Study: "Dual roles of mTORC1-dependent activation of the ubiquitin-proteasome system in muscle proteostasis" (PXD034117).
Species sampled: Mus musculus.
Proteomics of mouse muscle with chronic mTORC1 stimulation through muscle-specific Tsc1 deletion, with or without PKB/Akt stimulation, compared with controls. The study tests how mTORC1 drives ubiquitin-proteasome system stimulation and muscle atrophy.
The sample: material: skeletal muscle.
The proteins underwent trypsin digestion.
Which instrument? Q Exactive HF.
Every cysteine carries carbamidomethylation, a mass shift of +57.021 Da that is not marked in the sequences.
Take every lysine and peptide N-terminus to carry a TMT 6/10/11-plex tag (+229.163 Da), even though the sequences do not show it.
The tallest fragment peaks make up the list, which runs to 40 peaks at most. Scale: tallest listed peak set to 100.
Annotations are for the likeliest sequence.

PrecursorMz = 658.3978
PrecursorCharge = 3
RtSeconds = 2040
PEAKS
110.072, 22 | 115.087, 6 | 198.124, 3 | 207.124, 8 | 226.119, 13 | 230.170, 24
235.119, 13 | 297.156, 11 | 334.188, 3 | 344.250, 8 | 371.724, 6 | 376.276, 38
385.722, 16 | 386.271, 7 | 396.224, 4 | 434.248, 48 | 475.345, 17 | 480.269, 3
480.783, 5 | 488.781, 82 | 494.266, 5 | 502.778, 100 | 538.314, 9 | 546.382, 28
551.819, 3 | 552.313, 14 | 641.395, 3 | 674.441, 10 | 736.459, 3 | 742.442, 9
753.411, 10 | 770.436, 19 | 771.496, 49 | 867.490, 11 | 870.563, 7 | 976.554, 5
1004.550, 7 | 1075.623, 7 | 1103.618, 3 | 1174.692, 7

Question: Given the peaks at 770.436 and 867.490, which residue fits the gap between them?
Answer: The residue mass of proline (P) is 97.053, which matches the gap of 97.054.

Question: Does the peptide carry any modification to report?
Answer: Modifications to report: none.

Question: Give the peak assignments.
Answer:
* 376.28 = y1 +K
* 475.35 = y2 +V
* 546.38 = y3 +A
* 674.44 = y4 +Q
* 771.50 = y5 +P
* 870.56 = y6 +V
* 386.27 = b1 +R
* 641.40 = b4 +PAS
* 770.44 = b5 +E
* 385.72 = b5^2
* 867.49 = b6 +P
* 434.25 = b6^2
* 1004.55 = b7 +H
* 502.78 = b7^2
* 1103.62 = b8 +V
* 552.31 = b8^2
* 753.41 = b5-NH3
* 494.27 = b7-NH3^2
* 742.44 = a5
* 976.55 = a7
* 1075.62 = a8
* 198.12 = int PQ-CO
* 207.12 = int PH-CO
* 226.12 = int PQ
* 235.12 = int PH
* 297.16 = int PQA
* 334.19 = int PHV
* 396.22 = int VPQA
* 110.07 = immonium H
* 230.17 = whole tag

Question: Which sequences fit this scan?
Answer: RPASEPHVVPQAVK (0.99)

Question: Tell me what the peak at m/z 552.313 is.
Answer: The peak at m/z 552.313 is b8^2: the first 8 residues (RPASEPHV), charge 2+.

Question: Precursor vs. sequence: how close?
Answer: Using the theoretical m/z of 658.3947, one obtains an error of +4.7 ppm.

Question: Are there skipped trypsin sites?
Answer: Missed sites: 0.